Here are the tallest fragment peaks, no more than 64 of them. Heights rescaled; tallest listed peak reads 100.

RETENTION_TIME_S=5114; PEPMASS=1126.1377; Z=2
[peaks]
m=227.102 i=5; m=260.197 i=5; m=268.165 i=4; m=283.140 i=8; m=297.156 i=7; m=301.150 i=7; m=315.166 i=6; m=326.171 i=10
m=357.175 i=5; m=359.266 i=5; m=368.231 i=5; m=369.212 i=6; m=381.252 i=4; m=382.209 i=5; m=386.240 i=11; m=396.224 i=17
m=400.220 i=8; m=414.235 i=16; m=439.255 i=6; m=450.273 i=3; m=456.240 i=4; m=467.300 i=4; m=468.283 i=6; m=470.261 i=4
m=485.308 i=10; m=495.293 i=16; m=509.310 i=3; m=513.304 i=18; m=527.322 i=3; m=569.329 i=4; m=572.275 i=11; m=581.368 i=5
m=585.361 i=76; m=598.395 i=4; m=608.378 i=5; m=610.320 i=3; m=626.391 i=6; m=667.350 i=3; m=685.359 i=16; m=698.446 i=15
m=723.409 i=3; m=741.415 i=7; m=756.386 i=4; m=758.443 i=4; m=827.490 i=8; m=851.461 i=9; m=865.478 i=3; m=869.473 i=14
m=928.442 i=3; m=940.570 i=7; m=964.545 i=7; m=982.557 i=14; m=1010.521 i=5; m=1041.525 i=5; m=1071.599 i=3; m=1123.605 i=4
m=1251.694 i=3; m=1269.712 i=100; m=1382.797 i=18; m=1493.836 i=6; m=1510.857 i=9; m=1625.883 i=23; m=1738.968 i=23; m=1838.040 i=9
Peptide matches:
- LGGSVVLDQLPTMLEIPEVIK - 99%
Molecular formula: C102H175N23O31S; Monoisotopic mass: 2250.2545 Da; Error: +2.8 ppm; Explained intensity: 83%; Cleavages seen: 13 of 20; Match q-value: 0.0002; Source protein: Uncharacterized protein (PSYICH_LOCUS10826, A0A9P0CZT8); Species: Psylliodes chrysocephalus; Precursor neutral mass: 2250.261 Da
Peak assignments: 227.102 (int PE), 260.197 (y2), 297.156 (b4-H2O), 301.150 (int GGSV), 315.166 (b4), 326.171 (int PEV), 357.175 (int LDQ), 359.266 (y3), 386.240 (a5), 396.224 (b5-H2O), 414.235 (b5), 439.255 (int IPEV), 470.261 (int LDQL), 485.308 (a6), 495.293 (b6-H2O), 513.304 (b6), 572.275 (int PTMLE), 585.361 (y5), 598.395 (a7), 608.378 (b7-H2O), 626.391 (b7), 685.359 (int PTMLEI), 698.446 (y6), 723.409 (b8-H2O), 741.415 (b8), 827.490 (y7), 851.461 (b9-H2O), 869.473 (b9), 940.570 (y8), 964.545 (b10-H2O), 982.557 (b10), 1251.694 (y11-H2O), 1269.712 (y11), 1382.797 (y12), 1493.836 (y13-NH3), 1510.857 (y13), 1625.883 (y14), 1738.968 (y15), 1838.040 (y16)

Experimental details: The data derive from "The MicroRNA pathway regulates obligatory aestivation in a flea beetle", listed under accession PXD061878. The specimen is from Psylliodes chrysocephalus. Digestion of the proteins employed trypsin. Note that the data were acquired on Q Exactive with HCD fragmentation.